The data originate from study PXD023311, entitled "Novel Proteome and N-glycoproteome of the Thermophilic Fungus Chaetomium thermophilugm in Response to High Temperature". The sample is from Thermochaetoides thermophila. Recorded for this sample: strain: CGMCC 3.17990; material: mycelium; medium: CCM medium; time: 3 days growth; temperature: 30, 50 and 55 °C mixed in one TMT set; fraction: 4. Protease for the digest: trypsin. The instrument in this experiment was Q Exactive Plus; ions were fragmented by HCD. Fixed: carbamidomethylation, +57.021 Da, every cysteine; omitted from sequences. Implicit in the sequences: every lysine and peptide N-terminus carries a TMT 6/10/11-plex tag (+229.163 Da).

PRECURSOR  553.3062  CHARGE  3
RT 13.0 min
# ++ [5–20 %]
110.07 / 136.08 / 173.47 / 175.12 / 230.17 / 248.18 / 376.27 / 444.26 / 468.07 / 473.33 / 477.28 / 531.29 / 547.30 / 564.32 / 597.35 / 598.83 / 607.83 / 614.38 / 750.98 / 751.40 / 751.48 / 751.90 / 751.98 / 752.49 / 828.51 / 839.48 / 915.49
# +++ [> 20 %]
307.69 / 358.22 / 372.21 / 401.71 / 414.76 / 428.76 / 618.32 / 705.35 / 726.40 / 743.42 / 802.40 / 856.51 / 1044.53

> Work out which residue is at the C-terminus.
Arginine (R).

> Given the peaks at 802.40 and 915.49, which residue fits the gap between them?
It works out to 113.09, which fits leucine or isoleucine (L/I) (residue mass 113.08).

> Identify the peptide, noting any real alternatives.
RLDEIPSSSPTAR
Conf.: 0.99

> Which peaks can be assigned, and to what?
175.12 [y1] | 230.17 [cleaved tag] | 307.69 [b3^2] | 372.21 [b4^2] | 401.71 [y8^2] | 428.76 [b5^2] | 444.26 [y4] | 477.28 [b6^2] | 531.29 [y5] | 547.30 [p-H2O^3] | 564.32 [b8^2] | 597.35 [b3-NH3] | 598.83 [b9-H2O^2] | 607.83 [b9^2] | 614.38 [b3] | 618.32 [y6] | 705.35 [y7] | 726.40 [b4-NH3] | 743.42 [b4] | 802.40 [y8] | 828.51 [a5] | 839.48 [b5-NH3] | 856.51 [b5] | 915.49 [y9] | 1044.53 [y10]

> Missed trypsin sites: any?
1 skipped, after R1.

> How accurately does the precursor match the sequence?
Referenced to the computed m/z of 553.3072, the error is -1.8 ppm.

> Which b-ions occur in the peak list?
b3, b4, b5, b6, b8 and b9.